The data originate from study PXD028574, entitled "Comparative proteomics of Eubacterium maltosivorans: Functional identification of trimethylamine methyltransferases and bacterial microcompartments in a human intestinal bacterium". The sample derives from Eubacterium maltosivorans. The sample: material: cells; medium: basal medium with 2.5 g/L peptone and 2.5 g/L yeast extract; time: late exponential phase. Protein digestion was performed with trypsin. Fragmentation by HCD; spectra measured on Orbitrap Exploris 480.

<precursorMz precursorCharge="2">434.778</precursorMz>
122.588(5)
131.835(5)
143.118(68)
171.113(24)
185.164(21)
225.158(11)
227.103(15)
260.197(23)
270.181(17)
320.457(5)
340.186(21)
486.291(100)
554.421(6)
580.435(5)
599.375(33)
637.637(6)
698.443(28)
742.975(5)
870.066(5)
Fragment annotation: 143.118 [a2]; 171.113 [b2]; 227.103 [internal PE]; 260.197 [y2]; 270.181 [b3]; 340.186 [internal IPE]; 486.291 [y4]; 599.375 [y5]; 698.443 [y6]
Possible peptides:
#1 GLVIPELK [98%]
PTMs: none | Molecular formula: C41H73N9O11 | Bonds covered: 4 of 7 | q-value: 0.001 | From protein: Glyceraldehyde-3-phosphate dehydrogenase (gap, A0A4P9CD46) | Location: 220-227 | Protein's organism: Eubacterium maltosivorans | Measured neutral mass: 867.541 Da | Cleavage: one end was not made by the enzyme